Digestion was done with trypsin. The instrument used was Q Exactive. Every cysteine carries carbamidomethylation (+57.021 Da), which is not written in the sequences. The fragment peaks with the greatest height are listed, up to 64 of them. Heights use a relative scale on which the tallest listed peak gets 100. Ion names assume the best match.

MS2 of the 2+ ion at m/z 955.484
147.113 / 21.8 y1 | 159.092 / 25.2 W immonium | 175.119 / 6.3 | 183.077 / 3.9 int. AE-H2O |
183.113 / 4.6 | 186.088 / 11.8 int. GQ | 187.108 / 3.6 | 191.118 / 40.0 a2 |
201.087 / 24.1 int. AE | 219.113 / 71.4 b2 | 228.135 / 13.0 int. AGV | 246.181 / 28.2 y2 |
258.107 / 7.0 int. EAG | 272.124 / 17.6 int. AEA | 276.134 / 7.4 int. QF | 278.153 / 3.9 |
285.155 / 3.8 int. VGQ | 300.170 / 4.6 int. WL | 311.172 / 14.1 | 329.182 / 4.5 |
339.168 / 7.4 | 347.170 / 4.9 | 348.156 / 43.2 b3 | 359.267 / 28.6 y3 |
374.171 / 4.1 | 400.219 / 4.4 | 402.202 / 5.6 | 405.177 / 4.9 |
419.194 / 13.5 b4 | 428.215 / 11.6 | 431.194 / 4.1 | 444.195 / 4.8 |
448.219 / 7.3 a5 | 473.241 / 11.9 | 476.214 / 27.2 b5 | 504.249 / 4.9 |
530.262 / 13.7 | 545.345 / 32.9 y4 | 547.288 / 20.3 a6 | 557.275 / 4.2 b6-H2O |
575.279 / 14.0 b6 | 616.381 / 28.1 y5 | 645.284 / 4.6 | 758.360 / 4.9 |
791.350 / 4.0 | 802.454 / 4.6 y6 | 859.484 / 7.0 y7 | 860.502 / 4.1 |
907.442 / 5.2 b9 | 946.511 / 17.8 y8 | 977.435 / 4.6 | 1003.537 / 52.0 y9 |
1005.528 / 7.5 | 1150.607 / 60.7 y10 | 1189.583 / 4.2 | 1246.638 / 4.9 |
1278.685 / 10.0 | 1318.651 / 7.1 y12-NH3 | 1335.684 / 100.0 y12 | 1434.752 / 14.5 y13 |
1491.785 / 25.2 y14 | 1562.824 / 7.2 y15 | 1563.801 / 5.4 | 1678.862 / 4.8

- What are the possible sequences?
  FAEAGVGQFGSGWAWLVK
P(correct): 0.99

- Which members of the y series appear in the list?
  y1, y2, y3, y4, y5, y6, y7, y8, y9, y10, y12, y13, y14 and y15.

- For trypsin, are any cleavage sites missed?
  No missed cleavages.

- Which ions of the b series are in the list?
  b2, b3, b4, b5, b6 and b9.

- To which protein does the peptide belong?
  Superoxide dismutase (Pden_0518, A1AZD6), residues 118 to 135.